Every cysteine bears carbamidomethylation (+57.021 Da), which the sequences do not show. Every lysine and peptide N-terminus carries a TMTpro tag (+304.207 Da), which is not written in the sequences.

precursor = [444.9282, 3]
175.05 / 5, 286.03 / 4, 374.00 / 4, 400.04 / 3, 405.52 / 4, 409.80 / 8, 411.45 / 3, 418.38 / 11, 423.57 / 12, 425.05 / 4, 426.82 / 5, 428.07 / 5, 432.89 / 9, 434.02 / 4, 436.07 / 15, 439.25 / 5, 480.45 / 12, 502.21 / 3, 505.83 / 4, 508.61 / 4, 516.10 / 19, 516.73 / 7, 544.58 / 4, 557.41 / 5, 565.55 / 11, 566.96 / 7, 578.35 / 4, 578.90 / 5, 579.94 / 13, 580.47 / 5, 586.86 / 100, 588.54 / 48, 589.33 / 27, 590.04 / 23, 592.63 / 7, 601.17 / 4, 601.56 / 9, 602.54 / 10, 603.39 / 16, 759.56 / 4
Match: LRGQEAAQR
Confidence: 0.95
Alternative assignments: none
Elemental formula: C49[13C]7H98N18[15N]2O17 | Monoisotopic mass: 1331.7594 Da | Precursor mass error: +2.5 ppm | Explained intensity: 17% | Backbone bonds with an ion: 4 of 8 | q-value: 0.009 | Source protein: Nuclear mitotic apparatus protein 1 (Numa1, E9Q7G0) | Protein positions: 1056-1064 | Organism: Mus musculus
Fragment matches: 175.05 -> y1 | 418.38 -> b1 | 480.45 -> b6++ | 516.10 -> b7++ | 579.94 -> b8++ | 603.39 -> a3

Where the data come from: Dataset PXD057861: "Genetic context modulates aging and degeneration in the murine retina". The sample comes from Mus musculus. Sample details: material: retina; mixed conditions: nine mouse strains at 4, 12 and 18 months, both sexes, plus pooled carrier channel. Digestion protease: trypsin. The mass spectrometer used was Orbitrap Eclipse, with CID as the fragmentation method. Expect fragment mass errors of up to 0.5 m/z.